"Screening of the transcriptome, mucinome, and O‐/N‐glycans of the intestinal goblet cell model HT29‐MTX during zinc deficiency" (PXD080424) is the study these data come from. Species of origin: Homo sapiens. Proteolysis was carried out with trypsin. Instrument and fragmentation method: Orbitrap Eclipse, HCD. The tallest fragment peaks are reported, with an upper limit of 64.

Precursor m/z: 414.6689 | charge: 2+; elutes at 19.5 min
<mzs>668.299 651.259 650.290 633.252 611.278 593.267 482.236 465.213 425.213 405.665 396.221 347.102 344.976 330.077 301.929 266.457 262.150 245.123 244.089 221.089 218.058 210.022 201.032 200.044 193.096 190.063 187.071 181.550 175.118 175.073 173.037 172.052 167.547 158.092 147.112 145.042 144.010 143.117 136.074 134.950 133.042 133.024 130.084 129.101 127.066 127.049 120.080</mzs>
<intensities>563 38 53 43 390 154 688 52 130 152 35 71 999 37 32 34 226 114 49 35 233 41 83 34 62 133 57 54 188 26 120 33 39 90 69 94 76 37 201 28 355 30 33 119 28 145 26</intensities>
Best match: C(+57.02)GEGYSR, probability 0.99
Modified residues: carbamidomethylation on C1; Chemical formula: C32H49N11O13S; Calculated mass: 827.3232 Da; Precursor error: +0.1 ppm; Intensity explained: 61%; Cleavages seen: 6 of 6; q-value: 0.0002; Taxon: Homo sapiens; Precursor neutral mass: 827.323 Da
What each peak is: 133.042 is a(1)+; 136.074 is imm. Y; 158.092 is y(1)-NH3+; 175.118 is y(1)+; 187.071 is internal-GE; 190.063 is a(2)+; 218.058 is b(2)+; 245.123 is y(2)-NH3+; 262.150 is y(2)+; 347.102 is b(3)+; 405.665 is precursor-H2O++; 425.213 is y(3)+; 465.213 is y(4)-NH3+; 482.236 is y(4)+; 593.267 is y(5)-H2O+; 611.278 is y(5)+; 650.290 is y(6)-H2O+; 668.299 is y(6)+